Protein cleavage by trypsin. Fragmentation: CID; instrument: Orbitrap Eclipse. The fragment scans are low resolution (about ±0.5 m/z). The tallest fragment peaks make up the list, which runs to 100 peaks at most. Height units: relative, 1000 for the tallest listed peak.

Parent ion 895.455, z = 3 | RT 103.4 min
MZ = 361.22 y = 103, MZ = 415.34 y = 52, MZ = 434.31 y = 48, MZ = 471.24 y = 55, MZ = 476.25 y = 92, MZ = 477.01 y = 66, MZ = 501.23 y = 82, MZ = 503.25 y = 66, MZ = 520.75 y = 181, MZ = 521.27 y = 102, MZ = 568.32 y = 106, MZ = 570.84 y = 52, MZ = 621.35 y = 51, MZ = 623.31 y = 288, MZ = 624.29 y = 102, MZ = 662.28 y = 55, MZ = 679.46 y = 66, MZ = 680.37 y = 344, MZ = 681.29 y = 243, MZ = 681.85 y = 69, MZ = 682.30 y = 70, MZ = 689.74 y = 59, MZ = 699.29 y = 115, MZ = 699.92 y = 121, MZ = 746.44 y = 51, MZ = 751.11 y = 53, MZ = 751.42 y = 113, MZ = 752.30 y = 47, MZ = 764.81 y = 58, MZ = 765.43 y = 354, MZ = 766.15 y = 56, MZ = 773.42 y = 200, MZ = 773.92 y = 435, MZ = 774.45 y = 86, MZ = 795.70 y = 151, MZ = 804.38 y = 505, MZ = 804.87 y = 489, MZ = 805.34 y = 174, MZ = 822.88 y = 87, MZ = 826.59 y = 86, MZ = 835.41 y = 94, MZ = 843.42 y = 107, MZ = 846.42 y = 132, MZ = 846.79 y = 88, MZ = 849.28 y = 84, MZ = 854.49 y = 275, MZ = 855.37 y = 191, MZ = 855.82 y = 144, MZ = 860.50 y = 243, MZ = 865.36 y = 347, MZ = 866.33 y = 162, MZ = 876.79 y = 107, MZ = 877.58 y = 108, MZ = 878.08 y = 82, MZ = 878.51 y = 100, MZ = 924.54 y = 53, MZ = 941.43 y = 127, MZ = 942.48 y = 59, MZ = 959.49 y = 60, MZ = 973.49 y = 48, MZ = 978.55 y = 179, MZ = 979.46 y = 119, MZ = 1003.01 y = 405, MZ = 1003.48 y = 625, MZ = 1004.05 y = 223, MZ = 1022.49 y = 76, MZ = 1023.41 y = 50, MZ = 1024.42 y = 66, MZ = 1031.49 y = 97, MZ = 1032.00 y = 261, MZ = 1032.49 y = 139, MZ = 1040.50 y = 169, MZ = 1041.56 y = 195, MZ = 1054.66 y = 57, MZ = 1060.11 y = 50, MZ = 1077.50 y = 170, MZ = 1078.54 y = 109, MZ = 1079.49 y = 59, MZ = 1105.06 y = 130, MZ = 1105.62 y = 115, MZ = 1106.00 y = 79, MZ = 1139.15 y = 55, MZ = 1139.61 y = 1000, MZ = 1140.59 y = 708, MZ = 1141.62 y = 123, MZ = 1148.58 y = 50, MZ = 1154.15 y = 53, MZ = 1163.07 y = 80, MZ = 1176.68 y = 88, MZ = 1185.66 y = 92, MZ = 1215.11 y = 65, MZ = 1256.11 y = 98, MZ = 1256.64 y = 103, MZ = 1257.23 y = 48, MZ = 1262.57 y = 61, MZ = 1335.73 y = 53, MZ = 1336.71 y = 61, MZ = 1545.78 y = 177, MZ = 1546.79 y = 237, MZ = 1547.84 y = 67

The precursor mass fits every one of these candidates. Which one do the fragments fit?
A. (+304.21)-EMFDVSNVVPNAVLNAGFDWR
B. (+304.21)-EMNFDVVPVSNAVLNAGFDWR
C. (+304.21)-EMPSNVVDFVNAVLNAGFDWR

(+304.21)-EMNFDVVPVSNAVLNAGFDWR, candidate B.

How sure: 99%
Explained peaks:
mz,ion
361.22,y2
476.25,y3
623.31,y4
680.37,y5
751.42,y6
865.36,y7
978.55,y8
1077.50,y9
1148.58,y10
1262.57,y11
1545.78,y14
773.42,y14^2
822.88,y15^2
1003.48,y18^2
434.31,b1
679.46,b3
941.43,b5
1040.50,b6
1139.61,b7
1335.73,b9
804.38,b12^2
1003.01,b16^2
1032.00,b17^2
1105.06,b18^2
1163.07,b19^2
1256.11,b20^2
624.29,y4 13C
752.30,y6 13C
866.33,y7 13C
942.48,b5 13C
979.46,y8 13C
1078.54,y9 13C
1140.59,b7 13C